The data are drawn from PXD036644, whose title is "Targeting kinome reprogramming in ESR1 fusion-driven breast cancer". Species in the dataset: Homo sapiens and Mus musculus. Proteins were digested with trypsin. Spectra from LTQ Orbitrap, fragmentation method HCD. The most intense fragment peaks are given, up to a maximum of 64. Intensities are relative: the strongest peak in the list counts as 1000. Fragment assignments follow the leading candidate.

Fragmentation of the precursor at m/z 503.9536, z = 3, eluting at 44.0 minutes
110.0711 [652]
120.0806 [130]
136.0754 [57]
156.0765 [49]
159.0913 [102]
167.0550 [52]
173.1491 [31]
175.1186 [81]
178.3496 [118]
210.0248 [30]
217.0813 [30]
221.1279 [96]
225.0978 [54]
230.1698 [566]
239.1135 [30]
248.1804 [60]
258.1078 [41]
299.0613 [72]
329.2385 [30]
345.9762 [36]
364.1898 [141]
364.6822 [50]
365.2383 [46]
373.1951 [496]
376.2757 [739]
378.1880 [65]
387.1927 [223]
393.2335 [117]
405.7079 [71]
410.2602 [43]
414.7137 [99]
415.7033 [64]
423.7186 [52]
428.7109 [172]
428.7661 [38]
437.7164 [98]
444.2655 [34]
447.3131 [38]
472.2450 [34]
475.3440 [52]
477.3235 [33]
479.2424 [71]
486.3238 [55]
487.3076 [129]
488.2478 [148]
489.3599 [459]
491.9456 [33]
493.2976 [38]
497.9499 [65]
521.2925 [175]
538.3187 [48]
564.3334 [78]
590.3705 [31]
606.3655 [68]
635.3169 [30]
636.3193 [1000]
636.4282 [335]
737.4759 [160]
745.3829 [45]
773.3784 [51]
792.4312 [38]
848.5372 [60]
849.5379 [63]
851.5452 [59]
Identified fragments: 376.2757 (y1); 489.3599 (y2); 636.4282 (y3); 737.4759 (y4); 393.2335 (b1); 521.2925 (b2); 636.3193 (b3); 773.3784 (b4); 387.1927 (b4++); 437.7164 (b5++); 428.7661 (y5-H2O++); 378.1880 (b4-H2O++); 428.7109 (b5-H2O++); 365.2383 (a1); 493.2976 (a2); 745.3829 (a4); 497.9499 (p-H2O+++); 239.1135 (internal HT); 110.0711 (immonium H); 120.0806 (immonium F); 136.0754 (immonium Y); 230.1698 (cleaved tag)
Peptide: [TMT6plex]-YQDHTFLK[TMT6plex], confident, 99%
Modifications: a TMT 6/10/11-plex tag on the N-terminus and a TMT 6/10/11-plex tag on K8 | Calculated mass: 1508.8393 Da | Precursor error: -0.2 ppm | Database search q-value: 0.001 | Taxon: Homo sapiens | Stretches of unproven order: none